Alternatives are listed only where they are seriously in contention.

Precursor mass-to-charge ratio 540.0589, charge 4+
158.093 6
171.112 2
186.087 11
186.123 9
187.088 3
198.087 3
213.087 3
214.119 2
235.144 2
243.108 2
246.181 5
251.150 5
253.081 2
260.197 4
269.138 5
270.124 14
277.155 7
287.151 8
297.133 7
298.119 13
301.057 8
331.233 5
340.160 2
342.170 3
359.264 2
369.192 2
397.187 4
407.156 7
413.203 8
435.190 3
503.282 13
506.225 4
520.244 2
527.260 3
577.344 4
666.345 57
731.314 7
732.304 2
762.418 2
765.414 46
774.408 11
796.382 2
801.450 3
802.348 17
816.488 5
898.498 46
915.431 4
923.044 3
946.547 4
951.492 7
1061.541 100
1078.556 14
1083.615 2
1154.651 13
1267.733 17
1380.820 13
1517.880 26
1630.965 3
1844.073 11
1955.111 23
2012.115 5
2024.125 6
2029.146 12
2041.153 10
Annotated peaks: y2 (246.181), y3 (359.264), y7 (801.450), y8 (898.498), y10 (1083.615), y11 (1154.651), y12 (1267.733), y13 (1380.820), y14 (1517.880), y15 (1630.965), y16 3+ (577.344), y17 (1844.073), y19 (2029.146), b2 (186.087), b5 (527.260), y18-NH3 (1955.111), y19-NH3 (2012.115), a2 (158.093), internal PNQ (340.160)
Possible peptides:
  (+57.02)-AGQNVLHILAGKPNQAEIVK 75%
  anything else 25%
Precursor neutral mass: 2156.206 Da

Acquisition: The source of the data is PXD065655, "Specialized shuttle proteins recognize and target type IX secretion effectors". The sample was taken from Flavobacterium johnsoniae. Sample details: strain: CJ1827 (streptomycin-resistant derivative of ATCC 17061); material: cell lysate; medium: Casitone Yeast Extract (CYE); extract: anti-GFP co-immunoprecipitation after DSSO cross-linking. Enzyme used for proteolysis: trypsin. MS/MS acquired on Q Exactive Plus. The peak lists were processed by MaxQuant, which moves fragments of known charge to their 1+ m/z.